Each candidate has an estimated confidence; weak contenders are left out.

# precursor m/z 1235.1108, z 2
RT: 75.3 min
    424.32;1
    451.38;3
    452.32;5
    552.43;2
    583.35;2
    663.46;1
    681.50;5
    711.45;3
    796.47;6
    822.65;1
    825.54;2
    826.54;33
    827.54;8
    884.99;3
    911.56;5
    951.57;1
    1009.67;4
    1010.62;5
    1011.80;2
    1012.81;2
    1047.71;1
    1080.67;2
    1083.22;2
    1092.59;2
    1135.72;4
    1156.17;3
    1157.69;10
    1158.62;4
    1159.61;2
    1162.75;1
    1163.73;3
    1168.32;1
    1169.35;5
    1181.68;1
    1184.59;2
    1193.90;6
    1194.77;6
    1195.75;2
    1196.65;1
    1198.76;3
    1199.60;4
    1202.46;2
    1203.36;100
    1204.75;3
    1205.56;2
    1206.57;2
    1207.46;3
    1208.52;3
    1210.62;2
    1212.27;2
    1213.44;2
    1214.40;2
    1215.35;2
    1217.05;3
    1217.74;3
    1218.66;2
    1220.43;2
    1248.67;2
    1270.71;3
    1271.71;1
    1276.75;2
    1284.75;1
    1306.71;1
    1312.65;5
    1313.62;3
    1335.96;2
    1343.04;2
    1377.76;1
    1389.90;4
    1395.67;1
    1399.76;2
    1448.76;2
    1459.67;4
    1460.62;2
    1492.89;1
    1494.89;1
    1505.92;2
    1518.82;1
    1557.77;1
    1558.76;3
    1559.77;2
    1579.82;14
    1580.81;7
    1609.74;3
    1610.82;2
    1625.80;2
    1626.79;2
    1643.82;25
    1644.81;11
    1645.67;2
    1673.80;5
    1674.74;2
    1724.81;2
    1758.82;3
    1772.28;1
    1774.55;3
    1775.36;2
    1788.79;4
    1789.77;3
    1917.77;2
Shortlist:
1. (+304.21)-FMQDPM(+15.99)EIFVDDETK(+304.21): 0.99
Modified residues: a TMTpro tag on the N-terminus, oxidation on M6 and a TMTpro tag on K15
Calculated monoisotopic mass: 2468.2100 Da
Intensity explained: 40%
Cleavages seen: 10 of 14
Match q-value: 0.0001
Protein match: Spliceosome RNA helicase DDX39B (DDX39B, Q13838)
Taxon: Homo sapiens
Order taken from the database: M2-Q3, P5-E7, E13-T14
Annotated peaks:
* 451.38 = y1
* 452.32 = b1
* 681.50 = y3
* 711.45 = b3
* 796.47 = y4
* 826.54 = b4
* 827.54 = b4 13C
* 911.56 = y5
* 1009.67 = y14++
* 1010.62 = y6
* 1011.80 = y6 13C
* 1157.69 = y7
* 1158.62 = y7 13C
* 1199.60 = b7
* 1270.71 = y8
* 1271.71 = y8 13C
* 1312.65 = b8
* 1313.62 = b8 13C
* 1459.67 = b9
* 1460.62 = b9 13C
* 1558.76 = b10
* 1559.77 = b10 13C
* 1625.80 = y11-H2O
* 1643.82 = y11
* 1644.81 = y11 13C
* 1673.80 = b11
* 1674.74 = b11 13C
* 1758.82 = y12
* 1788.79 = b12
* 1789.77 = b12 13C

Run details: The sample comes from Homo sapiens. Experimental condition: strain: HEK293T; material: cultured cells; extract: AHA-labelled newly synthesized proteins, streptavidin enrichment. Protease used: trypsin. Data were collected with CID fragmentation on Orbitrap Fusion Lumos. The fragment scans are low resolution (about ±0.5 m/z).